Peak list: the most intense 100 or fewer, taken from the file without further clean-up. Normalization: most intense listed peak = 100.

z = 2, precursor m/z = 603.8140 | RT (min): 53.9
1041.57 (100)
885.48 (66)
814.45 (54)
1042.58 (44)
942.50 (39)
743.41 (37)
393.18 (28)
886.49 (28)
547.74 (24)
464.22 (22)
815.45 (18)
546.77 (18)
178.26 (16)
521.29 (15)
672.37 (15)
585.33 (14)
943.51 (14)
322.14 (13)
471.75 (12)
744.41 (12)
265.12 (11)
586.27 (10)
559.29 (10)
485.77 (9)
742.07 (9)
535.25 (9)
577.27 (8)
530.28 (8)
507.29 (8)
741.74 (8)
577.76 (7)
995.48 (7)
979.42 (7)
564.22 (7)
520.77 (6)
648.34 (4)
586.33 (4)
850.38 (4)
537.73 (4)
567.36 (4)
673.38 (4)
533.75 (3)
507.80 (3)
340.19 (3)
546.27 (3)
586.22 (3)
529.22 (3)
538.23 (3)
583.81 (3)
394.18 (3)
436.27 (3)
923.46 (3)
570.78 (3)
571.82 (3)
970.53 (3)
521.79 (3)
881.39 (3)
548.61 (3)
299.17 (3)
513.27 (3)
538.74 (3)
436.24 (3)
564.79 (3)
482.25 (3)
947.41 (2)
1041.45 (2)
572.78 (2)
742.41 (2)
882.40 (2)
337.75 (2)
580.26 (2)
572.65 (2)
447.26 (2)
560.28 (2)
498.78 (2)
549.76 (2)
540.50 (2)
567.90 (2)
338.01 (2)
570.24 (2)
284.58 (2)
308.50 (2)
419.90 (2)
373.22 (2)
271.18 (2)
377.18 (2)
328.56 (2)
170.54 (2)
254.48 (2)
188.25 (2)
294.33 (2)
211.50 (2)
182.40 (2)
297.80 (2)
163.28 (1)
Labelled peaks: 265.12 (y2 +VM[Oxidation]) | 322.14 (y3 +G) | 393.18 (y4 +A) | 464.22 (y5 +A) | 535.25 (y6 +A) | 648.34 (y7 +L) | 530.28 (y11^2+) | 373.22 (b3 +FPK) | 559.29 (b5 +AD) | 672.37 (b6 +L) | 743.41 (b7 +A) | 814.45 (b8 +A) | 885.48 (b9 +A) | 942.50 (b10 +G) | 471.75 (b10^2+) | 1041.57 (b11 +V) | 521.29 (b11^2+) | 571.82 (precursor-CH4SO^2+) | 299.17 (int. AAGV) | 394.18 (y4 iso1) | 521.79 (b11^2+ iso1) | 673.38 (b6 iso1) | 744.41 (b7 iso1) | 815.45 (b8 iso1) | 886.49 (b9 iso1) | 943.51 (b10 iso1) | 1042.58 (b11 iso1)
Possible sequences:
  FPKADLAAAGVM[Oxidation] 0.99
Mass error: +1.7 ppm; Matched intensity: 66%; Backbone bonds with an ion: 9 of 11; Protein: Plexin domain-containing protein 2 (PLXDC2, Q6UX71); Position in protein: 4-15; Taxon: Homo sapiens; Neutral mass: 1205.613 Da; Order taken from the database: P2-K3, A4-D5

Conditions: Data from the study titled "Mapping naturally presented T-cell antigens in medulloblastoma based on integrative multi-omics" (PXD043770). The material is from Homo sapiens. Recorded for this sample: material: brain tumor tissue; clinical group: medulloblastoma; extract: HLA class I immunoprecipitation (W6/32). Proteolytic digestion was not part of the sample preparation. The instrument was Orbitrap Fusion Lumos, and the fragmentation method was CID.